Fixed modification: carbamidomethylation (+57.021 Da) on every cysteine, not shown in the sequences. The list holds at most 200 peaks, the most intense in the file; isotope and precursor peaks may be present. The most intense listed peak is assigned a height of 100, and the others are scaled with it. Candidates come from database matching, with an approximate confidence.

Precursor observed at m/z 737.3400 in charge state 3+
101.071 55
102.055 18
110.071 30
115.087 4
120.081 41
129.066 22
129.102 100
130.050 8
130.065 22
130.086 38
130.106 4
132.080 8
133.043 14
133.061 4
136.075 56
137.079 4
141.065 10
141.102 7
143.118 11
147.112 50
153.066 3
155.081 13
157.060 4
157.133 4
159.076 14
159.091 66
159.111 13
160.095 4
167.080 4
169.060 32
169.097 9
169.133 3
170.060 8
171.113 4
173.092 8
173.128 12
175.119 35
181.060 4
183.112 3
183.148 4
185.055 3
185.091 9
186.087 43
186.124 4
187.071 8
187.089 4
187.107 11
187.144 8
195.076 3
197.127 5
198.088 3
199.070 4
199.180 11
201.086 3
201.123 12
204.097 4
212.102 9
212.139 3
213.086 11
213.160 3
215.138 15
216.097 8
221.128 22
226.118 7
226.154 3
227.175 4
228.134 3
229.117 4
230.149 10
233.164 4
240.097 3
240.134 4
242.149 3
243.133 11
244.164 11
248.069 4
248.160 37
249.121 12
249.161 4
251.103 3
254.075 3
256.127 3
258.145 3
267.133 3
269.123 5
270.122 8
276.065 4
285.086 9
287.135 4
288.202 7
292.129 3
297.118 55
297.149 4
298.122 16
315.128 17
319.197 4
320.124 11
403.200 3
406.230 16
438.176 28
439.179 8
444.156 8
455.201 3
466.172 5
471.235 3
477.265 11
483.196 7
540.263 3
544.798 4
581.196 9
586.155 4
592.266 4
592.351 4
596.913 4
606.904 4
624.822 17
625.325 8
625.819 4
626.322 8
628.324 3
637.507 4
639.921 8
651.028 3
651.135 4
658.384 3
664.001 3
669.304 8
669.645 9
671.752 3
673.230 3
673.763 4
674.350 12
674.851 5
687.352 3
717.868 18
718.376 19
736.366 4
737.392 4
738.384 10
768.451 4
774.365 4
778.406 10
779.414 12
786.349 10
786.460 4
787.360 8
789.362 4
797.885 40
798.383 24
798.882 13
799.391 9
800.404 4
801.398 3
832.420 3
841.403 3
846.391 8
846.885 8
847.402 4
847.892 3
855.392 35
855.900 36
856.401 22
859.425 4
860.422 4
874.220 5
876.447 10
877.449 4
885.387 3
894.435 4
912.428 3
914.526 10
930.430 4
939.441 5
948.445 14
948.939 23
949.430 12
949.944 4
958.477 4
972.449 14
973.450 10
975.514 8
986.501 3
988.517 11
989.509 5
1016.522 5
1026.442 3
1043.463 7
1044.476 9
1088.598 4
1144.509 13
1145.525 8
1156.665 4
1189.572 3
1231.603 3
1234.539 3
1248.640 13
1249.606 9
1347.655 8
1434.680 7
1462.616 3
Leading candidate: EGQWDCSVCLVRNEASATK - confident, 99%
Modified residues: only the fixed ones | Calculated mass: 2208.9892 Da | Mass error: +4.1 ppm | Bond coverage: 15 of 18 | Protein: E3 SUMO-protein ligase RanBP2 (RANBP2, P49792) | Organism: Homo sapiens | Measured neutral mass: 2208.998 Da
Fragment matches: imm Q (101.071) | a(1) (102.055) | y(1)-H2O (129.102) | y(1)-NH3 (130.086) | imm C(cam) (133.043) | y(1) (147.112) | a(2) (159.076) | imm W (159.091) | imm W isotope (160.095) | b(2)-H2O (169.060) | b(2) (187.071) | y(2)-H2O (230.149) | y(2) (248.160) | y(2) isotope (249.161) | a(3) (287.135) | b(3)-H2O (297.118) | b(3)-H2O isotope (298.122) | b(3) (315.128) | y(3) (319.197) | y(4) (406.230) | y(5) (477.265) | b(4)-H2O (483.196) | y(10)++ (544.798) | y(11)++ (624.822) | y(11)++ isotope (625.325) | y(12)++ (674.350) | y(12)++ isotope (674.851) | y(13)++ (717.868) | y(13)++ isotope (718.376) | y(14)-NH3++ (789.362) | y(14)++ (797.885) | y(14)++ isotope (798.383) | y(14)++ 2nd isotope (798.882) | y(15)-H2O++ (846.391) | y(15)++ (855.392) | y(15)++ isotope (855.900) | y(15)++ 2nd isotope (856.401) | y(8)-NH3 (859.425) | y(8)-NH3 isotope (860.422) | y(8) (876.447) | y(8) isotope (877.449) | y(16)-H2O++ (939.441) | y(16)++ (948.445) | y(16)++ isotope (948.939) | y(9)-NH3 (958.477) | y(9) (975.514) | y(10) (1088.598) | y(11)-NH3 (1231.603) | y(11) (1248.640)

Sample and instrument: Biological source: Homo sapiens. Sample details: material: peripheral blood mononuclear cells; treatment: inflammatory stimulation; extract: nuclear proteins; method: Q Exactive LC-MS/MS. The protease here was trypsin. These are HCD spectra.